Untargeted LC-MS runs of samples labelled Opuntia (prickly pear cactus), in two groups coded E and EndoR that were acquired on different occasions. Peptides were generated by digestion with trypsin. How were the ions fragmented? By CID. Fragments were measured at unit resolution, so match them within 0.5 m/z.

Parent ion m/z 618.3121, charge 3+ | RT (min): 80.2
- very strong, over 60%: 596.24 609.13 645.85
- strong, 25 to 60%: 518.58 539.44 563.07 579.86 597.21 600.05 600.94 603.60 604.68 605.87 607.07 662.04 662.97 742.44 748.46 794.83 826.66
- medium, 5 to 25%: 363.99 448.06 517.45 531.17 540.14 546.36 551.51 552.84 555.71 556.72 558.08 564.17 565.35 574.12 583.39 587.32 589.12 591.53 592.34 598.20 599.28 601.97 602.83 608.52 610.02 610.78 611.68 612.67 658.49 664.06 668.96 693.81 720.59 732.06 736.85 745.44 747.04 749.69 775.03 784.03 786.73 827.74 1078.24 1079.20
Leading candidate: TYVPEM[Oxidation]VELLVDC[Carbamidomethyl]LR
Match probability: 90%
Calculated mass: 1851.9111 Da
Mass error: +1.8 ppm
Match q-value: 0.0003
Measured neutral mass: 1851.914 Da
Residues whose order the peaks leave open: T1-Y2, P4-L10, C13-R15
Interpreted peaks: 448.06: y3 | 563.07: y4 | 564.17: y4+i | 596.24: b10(2+) | 645.85: b11(2+) | 662.04: y5 | 745.44: y12(2+) | 794.83: y13(2+)